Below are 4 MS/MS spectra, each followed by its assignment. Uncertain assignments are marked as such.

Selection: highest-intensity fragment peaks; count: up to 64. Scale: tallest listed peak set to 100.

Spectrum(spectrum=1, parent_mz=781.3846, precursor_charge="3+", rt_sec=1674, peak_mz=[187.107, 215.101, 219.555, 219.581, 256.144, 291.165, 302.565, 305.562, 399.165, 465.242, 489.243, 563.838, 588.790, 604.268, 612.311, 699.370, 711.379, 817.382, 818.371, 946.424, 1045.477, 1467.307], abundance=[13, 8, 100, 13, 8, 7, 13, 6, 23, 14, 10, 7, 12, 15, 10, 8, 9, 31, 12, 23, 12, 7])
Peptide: DVKEQVVTPWDVEGGVDEQGR (highly likely)
Source protein: Tryptophan--tRNA ligase, cytoplasmic (WRS1, Q12109) | Cleavage: one end was not made by the enzyme
Fragment matches: y4 (489.243), y5 +D (604.268), y8 +GGV (817.382), y9 +E (946.424), y10 +V (1045.477), b2 +DV (215.101), b6 (699.370), a2 (187.107), PWD internal (399.165)

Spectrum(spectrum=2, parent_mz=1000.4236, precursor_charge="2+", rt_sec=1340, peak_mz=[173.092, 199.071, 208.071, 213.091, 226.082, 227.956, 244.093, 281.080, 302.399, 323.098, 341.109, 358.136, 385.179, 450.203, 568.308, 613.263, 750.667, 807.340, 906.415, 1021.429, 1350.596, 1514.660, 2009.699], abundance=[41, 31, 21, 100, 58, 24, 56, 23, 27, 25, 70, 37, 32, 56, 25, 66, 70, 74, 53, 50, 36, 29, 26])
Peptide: ENDQYDTLDVGHYC(+57.02)E(+14.02)K (less likely)
Fragment matches: y3 +C(+57.02)E(+14.02)K (450.203), y4 +Y (613.263), y6 +GH (807.340), y7 +V (906.415), y8 +D (1021.429), y11 +DTL (1350.596), b2 +EN (244.093), b2-H2O (226.082), b3-H2O (341.109), NDQ internal (358.136)

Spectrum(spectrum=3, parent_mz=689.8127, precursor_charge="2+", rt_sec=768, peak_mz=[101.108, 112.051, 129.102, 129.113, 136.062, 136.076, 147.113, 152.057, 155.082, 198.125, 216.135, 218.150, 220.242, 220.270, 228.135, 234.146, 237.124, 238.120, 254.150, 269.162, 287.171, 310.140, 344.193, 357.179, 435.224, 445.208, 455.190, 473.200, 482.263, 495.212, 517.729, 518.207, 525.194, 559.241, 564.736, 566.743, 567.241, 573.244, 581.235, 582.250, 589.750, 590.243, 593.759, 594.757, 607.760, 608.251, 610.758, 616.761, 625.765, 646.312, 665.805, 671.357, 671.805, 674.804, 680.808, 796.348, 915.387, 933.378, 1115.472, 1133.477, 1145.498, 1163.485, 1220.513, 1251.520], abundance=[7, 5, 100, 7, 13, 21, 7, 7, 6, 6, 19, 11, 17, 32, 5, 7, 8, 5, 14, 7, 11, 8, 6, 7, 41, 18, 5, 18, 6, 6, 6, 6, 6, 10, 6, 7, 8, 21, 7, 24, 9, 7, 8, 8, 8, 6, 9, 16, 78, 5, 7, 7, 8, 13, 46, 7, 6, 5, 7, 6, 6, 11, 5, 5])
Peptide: SKAEAESLYQSK and a calcium ion in place of two protons (+37.947 Da), position not fixed by the fragments (about even)
Fragment matches: y1 +K (147.113), y2 +S (234.146), y10 (1163.485), y10++ (582.250), b2 +SK (216.135), b3 +A (287.171), b5 +E(+37.95)A (525.194), b10 (1145.498), b10++ (573.244), b11++ +S (616.761), y1-H2O (129.102), y3-H2O (344.193), b2-H2O (198.125), b3-H2O (269.162), b10-NH3++ (564.736), b11-H2O++ (607.760), b11-NH3++ (608.251), parent-H2O++ (680.808), imm(K) (101.108), imm(Y) (136.076)

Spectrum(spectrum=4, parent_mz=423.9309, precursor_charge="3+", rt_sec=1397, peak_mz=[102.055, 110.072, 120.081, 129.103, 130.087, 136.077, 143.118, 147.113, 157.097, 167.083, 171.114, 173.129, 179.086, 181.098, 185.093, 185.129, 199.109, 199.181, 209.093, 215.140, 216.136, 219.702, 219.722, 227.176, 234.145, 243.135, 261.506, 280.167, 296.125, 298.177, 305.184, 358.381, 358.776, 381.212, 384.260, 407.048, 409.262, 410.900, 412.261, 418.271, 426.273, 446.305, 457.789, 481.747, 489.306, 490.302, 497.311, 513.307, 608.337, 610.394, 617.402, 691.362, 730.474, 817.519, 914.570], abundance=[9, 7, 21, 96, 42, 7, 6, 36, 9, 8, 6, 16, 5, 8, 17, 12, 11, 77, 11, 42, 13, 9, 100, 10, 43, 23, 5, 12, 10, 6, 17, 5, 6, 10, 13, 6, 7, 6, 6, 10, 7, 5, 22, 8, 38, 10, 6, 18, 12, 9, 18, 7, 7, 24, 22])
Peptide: IIEPSLKALASK (almost certain)
Source protein: Ubiquitin-ribosomal protein eL40A fusion protein (RPL40A, P0CH08) | Cleavage: one end was not made by the enzyme
Fragment matches: y1 +K (147.113), y2 +S (234.145), y3 +A (305.184), y4 +L (418.271), y5 +A (489.306), y6 +K (617.402), y7 +L (730.474), y8 +S (817.519), y8++ (409.262), y9 +P (914.570), y9++ (457.789), b2 +II (227.176), y1-H2O (129.103), y1-NH3 (130.087), y2-H2O (216.136), y10-H2O++ (513.307), a2 (199.181), PS-CO internal (157.097), PS-H2O internal (167.083), PS internal (185.093), AL internal (185.129), IE-CO internal (215.140), IE internal (243.135), PSL-H2O internal (280.167), PSL internal (298.177), KALA internal (384.260), PSLK internal (426.273), PSLKA internal (497.311), PSLKAL internal (610.394), imm(E) (102.055)

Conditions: Source organism: Saccharomyces cerevisiae. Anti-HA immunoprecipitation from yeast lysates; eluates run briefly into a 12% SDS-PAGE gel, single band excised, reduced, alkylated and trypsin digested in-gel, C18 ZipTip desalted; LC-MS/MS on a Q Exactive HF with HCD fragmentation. The digest was prepared with trypsin. Note that the data were acquired on Q Exactive HF with HCD fragmentation.